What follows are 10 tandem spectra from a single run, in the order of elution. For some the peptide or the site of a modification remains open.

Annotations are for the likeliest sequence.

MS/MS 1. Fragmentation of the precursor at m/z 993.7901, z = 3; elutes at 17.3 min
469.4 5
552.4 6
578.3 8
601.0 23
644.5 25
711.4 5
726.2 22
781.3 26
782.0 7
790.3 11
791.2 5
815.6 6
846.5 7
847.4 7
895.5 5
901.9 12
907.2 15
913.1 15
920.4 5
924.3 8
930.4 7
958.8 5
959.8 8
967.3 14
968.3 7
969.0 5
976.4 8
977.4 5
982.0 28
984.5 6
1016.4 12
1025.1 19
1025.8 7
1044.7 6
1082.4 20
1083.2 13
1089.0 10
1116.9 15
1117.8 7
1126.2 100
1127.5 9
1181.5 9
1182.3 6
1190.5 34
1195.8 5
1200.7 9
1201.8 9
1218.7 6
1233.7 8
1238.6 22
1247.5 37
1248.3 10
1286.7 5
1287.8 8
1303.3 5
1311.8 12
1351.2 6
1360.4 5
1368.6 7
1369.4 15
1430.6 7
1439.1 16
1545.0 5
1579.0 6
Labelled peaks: 578.3 y5, 1016.4 y9, 552.4 y10^2, 1200.7 y11, 601.0 y11^2, 1287.8 y12, 644.5 y12^2, 726.2 y13^2, 790.3 y14^2, 1025.1 y18^2, 1082.4 y19^2, 1126.2 y20^2, 1190.5 y21^2, 1247.5 y22^2, 1311.8 y23^2, 1368.6 y24^2, 913.1 y24^3, 930.4 b8, 846.5 b14^2, 982.0 b17^2, 781.3 y14-H2O^2, 901.9 y16-H2O^2, 711.4 b6-NH3, 1181.5 y21-NH3^2 or y21-H2O^2
Call: LENENQSDNNQIQ[Deamidated]YSPSTHSLTTNSR with an M+1 precursor (0.55); else LENENQ[Deamidated]SDN[Deamidated]NQIQYSPSTHSLTTNSR (0.10); else none of these (0.35)

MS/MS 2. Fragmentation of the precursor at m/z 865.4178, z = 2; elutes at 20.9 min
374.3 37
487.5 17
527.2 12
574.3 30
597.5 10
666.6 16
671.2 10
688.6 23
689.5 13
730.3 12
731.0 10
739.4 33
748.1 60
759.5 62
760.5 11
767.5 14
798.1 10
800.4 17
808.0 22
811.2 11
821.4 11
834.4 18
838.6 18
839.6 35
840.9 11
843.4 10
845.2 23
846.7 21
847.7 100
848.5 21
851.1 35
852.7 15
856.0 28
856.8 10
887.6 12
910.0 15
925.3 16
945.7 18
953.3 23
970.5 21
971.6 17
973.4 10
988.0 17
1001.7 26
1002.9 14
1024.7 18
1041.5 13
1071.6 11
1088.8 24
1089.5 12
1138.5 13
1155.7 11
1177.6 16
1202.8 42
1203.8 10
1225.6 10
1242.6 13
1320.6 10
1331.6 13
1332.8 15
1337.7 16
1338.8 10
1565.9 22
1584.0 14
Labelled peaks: 374.3 y3, 487.5 y4, 574.3 y5, 688.6 y6, 759.5 y7, 887.6 y8, 1001.7 y9, 1088.8 y10, 1202.8 y11, 1331.6 y12, 666.6 y12^2, 748.1 y13^2, 527.2 b4, 970.5 b8, 1041.5 b9, 1155.7 b10, 1242.6 b11, 1071.6 y10-NH3, 1138.5 b10-NH3, 1225.6 b11-NH3, 1337.7 b12-H2O, 1565.9 b14-NH3, 856.0 parent-H2O^2, 689.5 y6+i, 760.5 y7+i, 1203.8 y11+i, 1338.8 b12-H2O+i
Call: SFYENSNQANSINLK with an M+1 precursor (0.90)

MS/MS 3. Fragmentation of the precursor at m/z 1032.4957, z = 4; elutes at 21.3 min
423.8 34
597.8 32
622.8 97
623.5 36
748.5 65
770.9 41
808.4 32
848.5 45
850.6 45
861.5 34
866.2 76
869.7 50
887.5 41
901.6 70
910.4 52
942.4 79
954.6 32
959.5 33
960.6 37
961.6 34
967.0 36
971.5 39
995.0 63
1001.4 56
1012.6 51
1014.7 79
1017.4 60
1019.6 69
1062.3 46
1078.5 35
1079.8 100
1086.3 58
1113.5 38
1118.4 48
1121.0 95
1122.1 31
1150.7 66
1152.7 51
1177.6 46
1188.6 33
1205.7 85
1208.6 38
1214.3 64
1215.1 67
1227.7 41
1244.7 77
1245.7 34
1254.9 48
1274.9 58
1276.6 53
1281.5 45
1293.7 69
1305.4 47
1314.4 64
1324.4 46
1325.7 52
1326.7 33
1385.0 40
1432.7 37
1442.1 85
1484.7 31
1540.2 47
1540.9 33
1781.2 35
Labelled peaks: 748.5 y7, 1244.7 y12, 1014.7 y19^2, 1078.5 y20^2, 1293.7 y24^2, 770.9 b15^2, 1214.3 b23^2, 1442.1 b27^2, 1245.7 y12+i
Call: NLVTKSPENTQSGALSQQSQAEQPQN[Deamidated]DPENGVDSQLSAK with an M+1 precursor (0.35); else NLVTKSPENTQSGALSQQ[Deamidated]SQAEQPQNDPEN[Deamidated]GVDSQLSAK (0.10); else NLVTKSPENTQSGALSQ[Deamidated]QSQAEQPQNDPEN[Deamidated]GVDSQLSAK (0.10); else none of these (0.45)

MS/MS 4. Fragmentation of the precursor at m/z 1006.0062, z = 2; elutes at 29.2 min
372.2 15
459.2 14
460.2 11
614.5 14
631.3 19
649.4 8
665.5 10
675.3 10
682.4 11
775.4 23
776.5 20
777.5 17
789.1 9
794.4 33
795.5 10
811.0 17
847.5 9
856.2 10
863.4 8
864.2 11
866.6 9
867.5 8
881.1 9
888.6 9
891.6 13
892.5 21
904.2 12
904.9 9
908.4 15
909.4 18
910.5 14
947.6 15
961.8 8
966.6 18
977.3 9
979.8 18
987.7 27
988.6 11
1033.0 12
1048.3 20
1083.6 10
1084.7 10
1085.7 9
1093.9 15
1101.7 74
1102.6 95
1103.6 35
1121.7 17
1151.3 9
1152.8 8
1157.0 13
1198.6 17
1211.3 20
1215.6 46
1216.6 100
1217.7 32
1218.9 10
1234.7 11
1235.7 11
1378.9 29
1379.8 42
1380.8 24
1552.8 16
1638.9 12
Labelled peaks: 459.2 y4, 775.4 y7, 1101.7 y10, 1215.6 y11, 1378.9 y12, 811.0 y14^2, 909.4 b7, 1235.7 b10, 1638.9 b14, 1083.6 y10-H2O, 1198.6 y11-NH3, 614.5 b5-H2O, 892.5 b7-NH3, 372.2 y3 or b3-H2O
Call: FLEELYNPTQTSQSPQK with an M+1 precursor (0.90)

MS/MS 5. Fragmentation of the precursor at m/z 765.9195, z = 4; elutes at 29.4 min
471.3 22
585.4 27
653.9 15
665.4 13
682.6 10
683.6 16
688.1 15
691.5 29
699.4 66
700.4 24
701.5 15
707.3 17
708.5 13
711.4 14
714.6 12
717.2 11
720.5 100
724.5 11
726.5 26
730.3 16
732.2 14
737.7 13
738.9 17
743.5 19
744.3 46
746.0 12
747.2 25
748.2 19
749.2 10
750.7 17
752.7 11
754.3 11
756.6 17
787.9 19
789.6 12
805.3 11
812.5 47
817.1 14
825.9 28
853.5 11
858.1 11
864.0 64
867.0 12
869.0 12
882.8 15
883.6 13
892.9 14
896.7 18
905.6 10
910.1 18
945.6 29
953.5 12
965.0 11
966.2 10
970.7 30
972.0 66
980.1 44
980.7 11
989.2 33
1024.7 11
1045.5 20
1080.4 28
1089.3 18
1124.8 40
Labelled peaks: 471.3 y4, 585.4 y5, 699.4 y6, 812.5 y7, 970.7 y9, 853.5 b15^2, 910.1 b16^2, 945.6 b17^2, 989.2 b18^2, 1045.5 b19^2, 1089.3 b20^2, 1124.8 b21^2, 864.0 b24^3, 972.0 b27^3, 980.1 b18-H2O^2, 953.5 y9-NH3 or y26^3, 700.4 y6+i
Call: SNITTTTEKYQNKPVLASISALNNPNLK with an M+1 precursor (0.50); else SNITTTTEKYQNKPVIASISALNNPNLK with an M+1 precursor (0.50)

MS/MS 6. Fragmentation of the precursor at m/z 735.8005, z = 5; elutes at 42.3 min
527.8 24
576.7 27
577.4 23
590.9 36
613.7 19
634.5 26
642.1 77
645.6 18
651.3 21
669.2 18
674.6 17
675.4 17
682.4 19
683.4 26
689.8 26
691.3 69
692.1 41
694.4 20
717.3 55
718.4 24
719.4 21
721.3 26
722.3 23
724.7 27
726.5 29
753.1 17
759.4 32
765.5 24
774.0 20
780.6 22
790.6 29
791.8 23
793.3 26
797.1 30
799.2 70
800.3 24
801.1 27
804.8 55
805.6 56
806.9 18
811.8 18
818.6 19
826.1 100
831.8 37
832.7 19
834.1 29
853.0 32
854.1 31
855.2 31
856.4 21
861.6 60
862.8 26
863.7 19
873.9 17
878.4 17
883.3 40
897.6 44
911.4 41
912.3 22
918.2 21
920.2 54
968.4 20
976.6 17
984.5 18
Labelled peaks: 920.2 y17^2, 976.6 y18^2, 590.9 b11^2, 634.5 b12^2, 861.6 b16^2, 918.2 b17^2, 984.5 b9 or y27^3
Call: SGNDIHVNM[Oxidation]PVSIIDIINQNTVEVPSPTGLKKVK with an M+2 precursor (0.60); else SGNDIHVNM[Oxidation]PVSIIDIIN[Deamidated]QNTVEVPSPTGLKKVK with an M+1 precursor (0.10); else SGNDIHVNM[Oxidation]PVSIIDIINQN[Deamidated]TVEVPSPTGLKKVK with an M+1 precursor (0.05); else none of these (0.25)

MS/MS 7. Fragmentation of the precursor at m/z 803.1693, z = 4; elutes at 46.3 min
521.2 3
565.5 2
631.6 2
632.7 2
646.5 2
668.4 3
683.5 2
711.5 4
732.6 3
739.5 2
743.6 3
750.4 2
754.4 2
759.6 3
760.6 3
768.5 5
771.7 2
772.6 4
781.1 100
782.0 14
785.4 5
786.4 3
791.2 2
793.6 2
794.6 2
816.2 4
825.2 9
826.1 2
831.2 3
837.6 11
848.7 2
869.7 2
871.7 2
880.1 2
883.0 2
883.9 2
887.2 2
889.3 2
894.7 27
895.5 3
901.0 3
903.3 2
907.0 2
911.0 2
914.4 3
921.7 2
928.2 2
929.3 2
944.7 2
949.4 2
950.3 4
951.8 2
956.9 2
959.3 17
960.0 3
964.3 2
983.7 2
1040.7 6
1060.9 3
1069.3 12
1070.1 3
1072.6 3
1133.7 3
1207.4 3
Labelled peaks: 781.1 y13^2, 837.6 y14^2, 894.7 y15^2, 959.3 y16^2, 1040.7 y17^2, 1069.3 y18^2, 1133.7 y19^2, 668.4 b7, 1072.6 b10, 825.2 b15^2
Call: LGQKAGLQFEGYENLPSDFNLEDLKNIR with an M+1 precursor (0.75); else LGQKAGLQFEGYEN[Deamidated]LPSDFNLEDLKNIR (0.05); else none of these (0.20)

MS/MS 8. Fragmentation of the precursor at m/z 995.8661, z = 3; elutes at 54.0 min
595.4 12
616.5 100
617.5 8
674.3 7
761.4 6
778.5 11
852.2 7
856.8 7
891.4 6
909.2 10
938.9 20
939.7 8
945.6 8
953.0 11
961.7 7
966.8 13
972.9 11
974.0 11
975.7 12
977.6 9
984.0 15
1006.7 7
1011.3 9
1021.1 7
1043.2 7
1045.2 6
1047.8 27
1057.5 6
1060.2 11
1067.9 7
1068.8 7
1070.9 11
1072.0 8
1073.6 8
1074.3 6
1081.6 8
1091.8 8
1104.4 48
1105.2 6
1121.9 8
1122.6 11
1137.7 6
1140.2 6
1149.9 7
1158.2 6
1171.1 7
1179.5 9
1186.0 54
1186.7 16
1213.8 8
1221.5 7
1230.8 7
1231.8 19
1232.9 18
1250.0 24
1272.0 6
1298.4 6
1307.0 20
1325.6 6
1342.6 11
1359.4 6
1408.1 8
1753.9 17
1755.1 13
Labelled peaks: 595.4 y4, 1231.8 y10, 616.5 y10^2, 909.2 y15^2, 1104.4 y18^2, 1186.0 y19^2, 1250.0 y20^2, 1342.6 y22^2, 778.5 b7, 891.4 b8, 1006.7 b9, 1213.8 y10-H2O, 1298.4 y21-H2O^2, 761.4 b7-NH3, 1232.9 y10+i
Call: GLMANKYIDYLVQ[Deamidated]EDPVLLVDYTRR (0.50); else GLMANKYIDYLVQEDPVLLVDYTRR with an M+1 precursor (0.40)

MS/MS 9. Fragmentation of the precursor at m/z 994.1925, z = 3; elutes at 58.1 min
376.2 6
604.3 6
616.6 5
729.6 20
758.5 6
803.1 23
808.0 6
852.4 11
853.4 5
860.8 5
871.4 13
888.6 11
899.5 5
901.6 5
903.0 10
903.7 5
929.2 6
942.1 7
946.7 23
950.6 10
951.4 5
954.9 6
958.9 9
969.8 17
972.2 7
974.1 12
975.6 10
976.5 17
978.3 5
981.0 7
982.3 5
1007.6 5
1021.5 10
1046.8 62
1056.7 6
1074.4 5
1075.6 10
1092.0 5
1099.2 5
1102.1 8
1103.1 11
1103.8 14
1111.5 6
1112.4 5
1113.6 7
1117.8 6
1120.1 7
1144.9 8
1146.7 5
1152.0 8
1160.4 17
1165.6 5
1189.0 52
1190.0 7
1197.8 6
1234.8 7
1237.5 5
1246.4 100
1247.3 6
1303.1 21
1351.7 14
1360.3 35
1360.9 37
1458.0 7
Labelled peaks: 616.6 y5, 1075.6 y9, 1458.0 y13, 729.6 y13^2, 803.1 y14^2, 852.4 y15^2, 903.0 y16^2, 1046.8 y19^2, 1103.1 y20^2, 1160.4 y21^2, 1189.0 y22^2, 1246.4 y23^2, 1303.1 y24^2, 1360.3 y25^2, 376.2 b3, 604.3 b5, 888.6 b8, 758.5 b7-NH3, 871.4 b8-NH3, 946.7 y8 or y17^2
Call: FLDIDGNLLSSTVFGPIDETNDIRLSK with an M+1 precursor (0.85); else FLDIDGN[Deamidated]LLSSTVFGPIDETNDIRLSK (0.15)
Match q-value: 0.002

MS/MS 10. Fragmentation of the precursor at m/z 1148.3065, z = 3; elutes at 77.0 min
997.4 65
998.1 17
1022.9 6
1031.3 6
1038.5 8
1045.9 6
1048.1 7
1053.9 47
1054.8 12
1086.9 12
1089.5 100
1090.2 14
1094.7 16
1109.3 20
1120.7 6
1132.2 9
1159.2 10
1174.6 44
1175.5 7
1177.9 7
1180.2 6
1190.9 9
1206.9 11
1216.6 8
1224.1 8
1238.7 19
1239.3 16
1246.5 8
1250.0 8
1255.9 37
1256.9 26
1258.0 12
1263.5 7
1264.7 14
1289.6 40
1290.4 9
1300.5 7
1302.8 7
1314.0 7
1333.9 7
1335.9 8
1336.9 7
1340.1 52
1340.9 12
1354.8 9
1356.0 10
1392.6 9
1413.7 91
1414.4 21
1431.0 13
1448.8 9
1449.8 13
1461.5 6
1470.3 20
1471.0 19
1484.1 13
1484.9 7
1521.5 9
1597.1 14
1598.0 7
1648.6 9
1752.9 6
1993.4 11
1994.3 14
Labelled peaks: 1356.0 y12, 997.4 y18^2, 1053.9 y19^2, 1089.5 y20^2, 1174.6 y22^2, 1239.3 y23^2, 1289.6 y24^2, 1340.1 y25^2, 1413.7 y26^2, 1094.7 b10, 1264.7 b12, 1335.9 b13, 1448.8 b14, 1206.9 b23^2, 1648.6 b31^2, 1461.5 y27-H2O^2, 1336.9 b13+i
Call: VGMSQLFTTEGIAIPVSIIEVPEN[Deamidated]IVTKIITK with an M+1 precursor (0.85); else none of these (0.15)

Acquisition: The study's record names Mesomycoplasma hyopneumoniae J and Mesomycoplasma hyopneumoniae 7448. The study compares proteome responses to heat and oxidative stress between a pathogenic (7448) and a non-pathogenic (J) strain of Mycoplasma hyopneumoniae. Cultures of each strain were grown under control or stress conditions, with biological replicates each analysed twice by LC-MS/MS. Recorded for this sample: strain: 7448; treatment: control (no stress). Digested with trypsin. The peptide ions were fragmented by CID; the mass spectrometer was LTQ Orbitrap Elite. Fragments were measured at unit resolution, so match them within 0.5 m/z.